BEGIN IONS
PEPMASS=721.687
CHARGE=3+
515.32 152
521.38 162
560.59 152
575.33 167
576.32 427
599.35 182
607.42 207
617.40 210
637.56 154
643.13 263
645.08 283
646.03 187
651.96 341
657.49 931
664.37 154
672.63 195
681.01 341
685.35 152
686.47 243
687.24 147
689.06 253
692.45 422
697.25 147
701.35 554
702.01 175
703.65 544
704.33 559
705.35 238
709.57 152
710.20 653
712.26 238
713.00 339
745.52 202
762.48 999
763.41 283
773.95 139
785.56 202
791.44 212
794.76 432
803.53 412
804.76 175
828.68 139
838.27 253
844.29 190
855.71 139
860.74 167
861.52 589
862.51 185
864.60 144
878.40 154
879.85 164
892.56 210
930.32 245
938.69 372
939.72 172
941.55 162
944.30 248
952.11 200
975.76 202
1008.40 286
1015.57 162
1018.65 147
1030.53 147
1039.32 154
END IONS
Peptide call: TWTDISVANTNVVWSNNNK - good
Mods: none; Elemental formula: C94H143N27O32; Backbone bonds with an ion: 9 of 18
Matched peaks: 762.48 y6, 861.52 y7, 704.33 b6, 701.35 b13++, 794.76 b14++, 576.32 y5, 692.45 b13-H2O++, 803.53 b7, 938.69 y17++, 651.96 b12++, 681.01 y12++, 763.41 y6 isotope, 838.27 b15++, 705.35 b6 isotope, 617.40 b5, 952.11 b17++, 862.51 y7 isotope, 599.35 b5-H2O, 773.95 y14++

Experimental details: Organisms in this study: Bathymodiolus thermophilus and Bathymodiolus azoricus. Sample conditions: material: gill tissue. Protease used: trypsin. Fragment m/z values are accurate only to about 0.5.